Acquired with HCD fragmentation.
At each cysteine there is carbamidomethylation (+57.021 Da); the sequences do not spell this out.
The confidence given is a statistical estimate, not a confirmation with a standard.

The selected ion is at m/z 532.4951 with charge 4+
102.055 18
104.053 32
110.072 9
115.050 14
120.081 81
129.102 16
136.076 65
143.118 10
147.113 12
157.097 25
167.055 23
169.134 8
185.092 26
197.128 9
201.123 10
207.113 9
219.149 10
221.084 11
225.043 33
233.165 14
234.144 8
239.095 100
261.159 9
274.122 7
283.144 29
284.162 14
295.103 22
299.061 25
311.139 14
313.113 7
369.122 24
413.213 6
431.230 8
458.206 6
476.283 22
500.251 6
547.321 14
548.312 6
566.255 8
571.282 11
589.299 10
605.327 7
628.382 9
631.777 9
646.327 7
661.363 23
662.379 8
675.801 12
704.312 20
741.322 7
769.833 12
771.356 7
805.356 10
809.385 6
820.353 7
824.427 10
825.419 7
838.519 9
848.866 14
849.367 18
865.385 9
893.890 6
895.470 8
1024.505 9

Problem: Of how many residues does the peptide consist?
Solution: The peptide has 18 residues.

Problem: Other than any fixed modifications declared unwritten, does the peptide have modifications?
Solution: Negative.

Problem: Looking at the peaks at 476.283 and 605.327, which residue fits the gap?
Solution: The gap amounts to 129.044; the matching residue is glutamate (E) at residue mass 129.043.

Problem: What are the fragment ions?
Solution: {"imm. E": 102.06, "imm. M": 104.05, "imm. H": 110.07, "y1-H2O": 115.05, "imm. F": 120.08, "a2": 157.10, "b2": 185.09, "y2": 261.16, "b3": 284.16, "b4-H2O": 413.21, "b4": 431.23, "y4": 476.28, "b5-H2O": 500.25, "y9++": 566.26, "b6-H2O": 571.28, "b6": 589.30, "y5": 605.33, "b11++": 631.78, "y11++": 704.31, "y12++": 769.83, "y13++": 805.36, "y14++": 848.87, "y14++ M+1": 849.37}

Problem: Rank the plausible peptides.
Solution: SPVFSAMFEHEMEESKKN
Estimated probability: 99%
Other possibilities: n/a